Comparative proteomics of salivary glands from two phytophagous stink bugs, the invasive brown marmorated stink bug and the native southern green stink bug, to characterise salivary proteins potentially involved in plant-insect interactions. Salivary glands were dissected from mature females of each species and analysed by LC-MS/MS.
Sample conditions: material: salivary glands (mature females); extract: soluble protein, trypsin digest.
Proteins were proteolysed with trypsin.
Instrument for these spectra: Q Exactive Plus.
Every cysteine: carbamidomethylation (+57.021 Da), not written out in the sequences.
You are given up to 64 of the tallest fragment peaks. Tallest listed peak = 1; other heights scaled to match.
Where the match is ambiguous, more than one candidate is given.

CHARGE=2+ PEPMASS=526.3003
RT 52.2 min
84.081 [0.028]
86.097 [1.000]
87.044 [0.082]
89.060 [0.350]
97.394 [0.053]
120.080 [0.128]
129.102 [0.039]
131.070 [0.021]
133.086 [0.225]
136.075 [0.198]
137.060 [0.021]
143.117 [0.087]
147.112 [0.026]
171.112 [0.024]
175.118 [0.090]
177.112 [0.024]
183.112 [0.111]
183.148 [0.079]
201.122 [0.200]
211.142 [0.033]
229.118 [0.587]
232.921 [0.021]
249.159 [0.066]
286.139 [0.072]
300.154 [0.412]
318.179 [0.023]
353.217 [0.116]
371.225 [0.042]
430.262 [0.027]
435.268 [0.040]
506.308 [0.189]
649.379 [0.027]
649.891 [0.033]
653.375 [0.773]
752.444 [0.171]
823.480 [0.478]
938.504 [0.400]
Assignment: IDAVFALFR 0.99
PTMs: none; Mass error: -0.2 ppm; Intensity explained: 74%; Backbone bonds with an ion: 7 of 8; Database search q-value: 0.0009; Precursor neutral mass: 1050.586 Da
Peak labels: y1 +R = 175.118 | y3 +LF = 435.268 | y4 +A = 506.308 | y5 +F = 653.375 | y6 +V = 752.444 | y7 +A = 823.480 | y8 +D = 938.504 | b2 +ID = 229.118 | b3 +A = 300.154 | a2 = 201.122 | int(AV-CO) = 143.117 | int(AV) = 171.112 | int(DAV) = 286.139 | int(AVF) = 318.179 | Imm-L/I = 86.097 | Imm-F = 120.080